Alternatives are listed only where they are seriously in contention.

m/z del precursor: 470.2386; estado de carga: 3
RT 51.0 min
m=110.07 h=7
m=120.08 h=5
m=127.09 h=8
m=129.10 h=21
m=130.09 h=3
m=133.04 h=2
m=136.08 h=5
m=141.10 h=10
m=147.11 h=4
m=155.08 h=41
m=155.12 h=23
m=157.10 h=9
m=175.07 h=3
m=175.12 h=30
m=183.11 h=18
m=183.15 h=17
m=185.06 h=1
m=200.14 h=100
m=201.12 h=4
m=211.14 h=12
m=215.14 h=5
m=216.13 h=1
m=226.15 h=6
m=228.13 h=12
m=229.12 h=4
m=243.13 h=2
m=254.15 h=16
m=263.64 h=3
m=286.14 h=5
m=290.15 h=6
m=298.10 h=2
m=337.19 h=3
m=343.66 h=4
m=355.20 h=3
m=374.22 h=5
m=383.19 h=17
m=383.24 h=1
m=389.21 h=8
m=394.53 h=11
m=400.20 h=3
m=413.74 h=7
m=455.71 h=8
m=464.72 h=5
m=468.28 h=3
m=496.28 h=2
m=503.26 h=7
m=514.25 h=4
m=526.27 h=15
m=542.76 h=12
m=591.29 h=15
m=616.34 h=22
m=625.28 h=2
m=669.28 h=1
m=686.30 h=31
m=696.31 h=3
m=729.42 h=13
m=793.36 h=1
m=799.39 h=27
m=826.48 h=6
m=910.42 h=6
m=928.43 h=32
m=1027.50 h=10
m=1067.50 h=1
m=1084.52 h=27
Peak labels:
Imm-H 110.07
PG-CO internal 127.09
GV-CO internal 129.10
Imm-C(cam) 133.04
PG internal 155.08
GV internal 157.10
y1+ 175.12
LP-CO internal 183.15
a2+ 200.14
VE-CO internal 201.12
LP internal 211.14
EI-CO internal 215.14
b2+ 228.13
VE internal 229.12
EI internal 243.13
PGV internal 254.15
y4++ 263.64
GVE internal 286.14
y2+ 290.15
C[Carbamidomethyl]H internal 298.10
y5++ 343.66
PGVE internal 383.19
y3+ 389.21
y10+++ 394.53
y6++ 400.20
y7-H2O++ 455.71
y7++ 464.72
PGVEI internal 496.28
y8++ 514.25
y4+ 526.27
y9++ 542.76
y10++ 591.29
y5+ 686.30
y6+ 799.39
y7-H2O+ 910.42
y7+ 928.43
y8+ 1027.50
y9-NH3+ 1067.50
y9+ 1084.52
Sequence: NLPGVEIC[Carbamidomethyl]HVDR 0.50; alternatively NIPGVEIC[Carbamidomethyl]HVDR 0.50

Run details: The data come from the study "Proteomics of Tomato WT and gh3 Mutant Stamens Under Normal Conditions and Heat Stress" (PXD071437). Sample species: Solanum lycopersicum. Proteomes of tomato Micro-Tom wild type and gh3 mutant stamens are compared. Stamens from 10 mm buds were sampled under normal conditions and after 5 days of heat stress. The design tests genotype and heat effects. Proteins were cut into peptides with trypsin. Recorded on Q Exactive.